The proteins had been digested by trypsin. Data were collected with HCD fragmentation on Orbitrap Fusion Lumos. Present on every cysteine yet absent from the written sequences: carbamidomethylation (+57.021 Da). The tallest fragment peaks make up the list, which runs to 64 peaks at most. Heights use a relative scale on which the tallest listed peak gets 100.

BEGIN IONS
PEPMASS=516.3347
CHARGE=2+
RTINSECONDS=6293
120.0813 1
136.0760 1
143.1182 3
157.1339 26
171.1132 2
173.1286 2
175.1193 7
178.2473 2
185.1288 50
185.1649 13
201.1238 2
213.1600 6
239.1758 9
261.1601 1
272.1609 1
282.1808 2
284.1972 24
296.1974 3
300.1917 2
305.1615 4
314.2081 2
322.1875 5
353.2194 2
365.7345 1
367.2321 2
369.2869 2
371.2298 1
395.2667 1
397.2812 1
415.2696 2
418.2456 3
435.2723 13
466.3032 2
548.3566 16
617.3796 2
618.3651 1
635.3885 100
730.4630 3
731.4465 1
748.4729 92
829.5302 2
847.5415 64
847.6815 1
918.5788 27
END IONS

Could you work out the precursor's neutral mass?
1030.655 Da; that is (m/z − 1.00728) times 2.

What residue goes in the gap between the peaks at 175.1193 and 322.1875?
The gap comes to 147.0682. The residue that fits is phenylalanine (F), residue mass 147.0684.

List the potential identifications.
LAVLSIIFR
How sure: high, 99%
Could also be: -

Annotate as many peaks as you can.
y1+ 175.12, y2+ 322.19, y3+ 435.27, y4+ 548.36, y5+ 635.39, y6+ 748.47, y7+ 847.54, y8+ 918.58, b2+ 185.13, b3+ 284.20, b4+ 397.28, y2-NH3+ 305.16, y3-NH3+ 418.25, y5-H2O+ 617.38, y5-NH3+ 618.37, y6-H2O+ 730.46, y6-NH3+ 731.45, y6-H2O++ 365.73, y7-H2O+ 829.53, y7-H2O++ 415.27, b5-H2O+ 466.30, a2+ 157.13, a4+ 369.29, int. AV-CO 143.12, int. AV 171.11, int. LS-CO 173.13, int. VL-CO 185.16, int. LS 201.12, int. VL 213.16, int. IF 261.16, int. VLS-H2O 282.18, int. LSI-H2O 296.20, int. VLS 300.19, int. LSI 314.21, int. AVLS 371.23, immonium F 120.08

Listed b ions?
b2, b3 and b4.

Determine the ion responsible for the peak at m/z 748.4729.
m/z 748.4729, ion y6+, the last 6 residues (LSIIFR), charge 1+.